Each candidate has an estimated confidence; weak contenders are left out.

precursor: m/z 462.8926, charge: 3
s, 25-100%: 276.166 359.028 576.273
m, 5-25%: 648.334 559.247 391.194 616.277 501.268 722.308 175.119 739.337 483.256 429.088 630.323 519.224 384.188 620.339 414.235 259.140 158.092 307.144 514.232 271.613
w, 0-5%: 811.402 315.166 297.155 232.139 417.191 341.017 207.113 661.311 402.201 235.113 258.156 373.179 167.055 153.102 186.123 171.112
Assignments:
- y1 +R, 175.12
- y2 +T, 276.17
- y3 +D, 391.19
- y5 +NA, 576.27
- y6 +Y, 739.34
- b2 +KG, 186.12
- b3 +E, 315.17
- b4 +V, 414.24
- b5 +S, 501.27
- b6 +F, 648.33
- b7 +Y, 811.40
- y1-NH3, 158.09
- y2-H2O, 258.16
- y2-NH3, 259.14
- y3-H2O, 373.18
- y5-NH3, 559.25
- y6-NH3, 722.31
- b3-H2O, 297.16
- b5-H2O, 483.26
- b6-H2O, 630.32
- a6, 620.34
Top hit: KGEVSFYNADTR - 99%
PTMs: none
Formula: C60H91N17O21
Monoisotopic mass: 1385.6575 Da
Error: -1.1 ppm
Intensity explained: 72%
Bond coverage: 9 of 11
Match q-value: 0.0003
Protein match: Leucine-rich repeat-containing protein DDB_G0290503 isoform X1 (LOC106569441, A0ABM3CUI0)
Residues: 2267-2278
Organism: Salmo salar
Residues whose order the peaks leave open: K1-G2, N8-A9

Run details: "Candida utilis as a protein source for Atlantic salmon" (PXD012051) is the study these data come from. Sample organism: Salmo salar. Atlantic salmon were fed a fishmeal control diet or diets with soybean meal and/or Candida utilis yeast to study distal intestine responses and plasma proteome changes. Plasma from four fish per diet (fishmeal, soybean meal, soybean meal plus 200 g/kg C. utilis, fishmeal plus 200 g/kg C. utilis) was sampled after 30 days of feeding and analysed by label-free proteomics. Digested with trypsin. Spectra were acquired on Q Exactive.